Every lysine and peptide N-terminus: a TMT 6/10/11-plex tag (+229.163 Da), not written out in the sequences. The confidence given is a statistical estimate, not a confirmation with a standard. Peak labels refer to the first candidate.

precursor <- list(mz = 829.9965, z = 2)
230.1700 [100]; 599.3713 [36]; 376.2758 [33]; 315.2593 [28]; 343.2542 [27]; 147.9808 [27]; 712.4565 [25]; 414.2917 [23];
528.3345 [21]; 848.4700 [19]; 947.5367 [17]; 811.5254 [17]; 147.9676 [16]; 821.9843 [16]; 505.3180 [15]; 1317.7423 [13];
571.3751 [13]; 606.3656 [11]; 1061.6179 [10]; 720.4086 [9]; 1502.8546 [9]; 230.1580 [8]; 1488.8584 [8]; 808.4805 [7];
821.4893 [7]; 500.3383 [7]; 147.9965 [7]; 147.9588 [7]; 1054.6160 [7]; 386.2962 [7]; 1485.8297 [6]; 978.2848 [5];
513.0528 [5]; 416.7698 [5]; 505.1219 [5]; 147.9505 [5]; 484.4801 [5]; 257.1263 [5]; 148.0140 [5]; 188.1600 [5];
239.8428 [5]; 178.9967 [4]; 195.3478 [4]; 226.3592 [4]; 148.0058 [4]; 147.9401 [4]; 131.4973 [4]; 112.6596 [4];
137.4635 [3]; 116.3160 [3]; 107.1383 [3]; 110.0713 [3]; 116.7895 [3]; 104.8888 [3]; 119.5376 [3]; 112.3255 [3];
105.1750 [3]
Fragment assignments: [(376.2758, "y1 +K"), (505.3180, "y2 +E"), (606.3656, "y3 +T"), (720.4086, "y4 +N"), (848.4700, "y5 +Q"), (947.5367, "y6 +V"), (343.2542, "b1 +L"), (414.2917, "b2 +A"), (528.3345, "b3 +N"), (599.3713, "b4 +A"), (712.4565, "b5 +L"), (811.5254, "b6 +V"), (315.2593, "a1"), (386.2962, "a2"), (500.3383, "a3"), (571.3751, "a4"), (821.4893, "precursor-NH3^2+"), (257.1263, "int. ANA"), (230.1700, "intact tag")]
Likeliest peptide: LANALVQNTEK
Probability correct: 0.99
Could also be: -
Precursor error: +1.0 ppm
Source protein: Protein phosphatase 6 regulatory subunit 1 (PPP6R1, A0A8I3RRF7)
Protein positions: 470-480

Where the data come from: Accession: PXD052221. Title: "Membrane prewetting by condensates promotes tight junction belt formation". Organism(s): Canis lupus familiaris. Peptides were produced with trypsin as the protease. The measurements were made on Orbitrap Fusion Lumos.